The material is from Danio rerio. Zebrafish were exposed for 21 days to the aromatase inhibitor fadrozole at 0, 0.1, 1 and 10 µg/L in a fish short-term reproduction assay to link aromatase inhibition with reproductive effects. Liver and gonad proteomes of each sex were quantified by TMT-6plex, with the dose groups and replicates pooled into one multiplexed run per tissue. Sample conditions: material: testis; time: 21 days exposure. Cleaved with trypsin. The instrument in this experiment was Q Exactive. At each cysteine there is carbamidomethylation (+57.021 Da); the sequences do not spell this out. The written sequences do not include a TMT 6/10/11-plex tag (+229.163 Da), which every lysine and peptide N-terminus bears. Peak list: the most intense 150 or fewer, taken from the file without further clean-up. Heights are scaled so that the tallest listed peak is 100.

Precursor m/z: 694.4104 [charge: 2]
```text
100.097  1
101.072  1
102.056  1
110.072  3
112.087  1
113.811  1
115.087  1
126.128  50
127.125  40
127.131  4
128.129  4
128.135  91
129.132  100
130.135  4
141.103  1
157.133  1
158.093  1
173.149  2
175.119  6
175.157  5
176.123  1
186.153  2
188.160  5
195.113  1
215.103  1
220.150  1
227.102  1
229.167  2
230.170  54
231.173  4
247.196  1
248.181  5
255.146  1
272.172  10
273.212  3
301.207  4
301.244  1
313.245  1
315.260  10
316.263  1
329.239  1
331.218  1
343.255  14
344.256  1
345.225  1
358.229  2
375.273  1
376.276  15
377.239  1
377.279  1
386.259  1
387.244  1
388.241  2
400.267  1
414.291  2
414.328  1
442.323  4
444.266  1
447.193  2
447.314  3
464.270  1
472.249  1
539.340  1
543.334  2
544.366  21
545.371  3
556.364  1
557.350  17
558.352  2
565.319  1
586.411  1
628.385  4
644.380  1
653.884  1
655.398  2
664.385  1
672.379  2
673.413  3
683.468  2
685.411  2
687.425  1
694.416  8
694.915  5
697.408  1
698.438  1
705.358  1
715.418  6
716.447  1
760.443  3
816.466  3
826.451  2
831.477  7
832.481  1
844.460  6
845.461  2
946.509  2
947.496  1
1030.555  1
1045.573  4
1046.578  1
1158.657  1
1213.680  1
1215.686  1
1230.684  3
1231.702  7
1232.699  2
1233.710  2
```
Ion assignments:
y1 +K 376.276
y2 +A 447.314
y3 +P 544.366
y4 +E 673.413
y5 +S 760.443
y6 +A 831.477
y7 +D 946.509
y8 +V 1045.573
b1 +I 343.255
b2 +V 442.323
b3 +D 557.350
b4 +A 628.385
b5 +S 715.418
b6 +E 844.460
y4-H2O 655.398
b3-H2O 539.340
b5-H2O 697.408
b6-H2O 826.451
a1 315.260
a2 414.328
a5 687.425
a6 816.466
precursor-H2O^2 685.411
precursor^2 694.416
int VD 215.103
int EP 227.102
E immonium 102.056
intact tag 230.170
tag reporter 126.128
tag reporter 127.125
tag reporter 127.131
tag reporter 128.129
tag reporter 128.135
tag reporter 129.132
tag reporter 130.135
intact tag M+1 231.173
a1 M+1 316.263
b1 M+1 344.256
y1 M+1 377.279
y3 M+1 545.371
b3 M+1 558.352
precursor^2 M+1 694.915
y6 M+1 832.481
b6 M+1 845.461
y8 M+1 1046.578
Suggested sequence: IVDASEPAK - confident, 99%
Monoisotopic mass: 1386.8124 Da
Share of listed intensity explained: 84%
Backbone bonds with an ion: 8 of 8
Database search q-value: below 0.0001
Source protein: Apolipoprotein Da, duplicate 2 isoform X1 (apoda.2, A0AC58GAP7)
Residues: 94-102
Protein's organism: Danio rerio
Neutral mass: 1386.806 Da
Order not shown by the fragments: none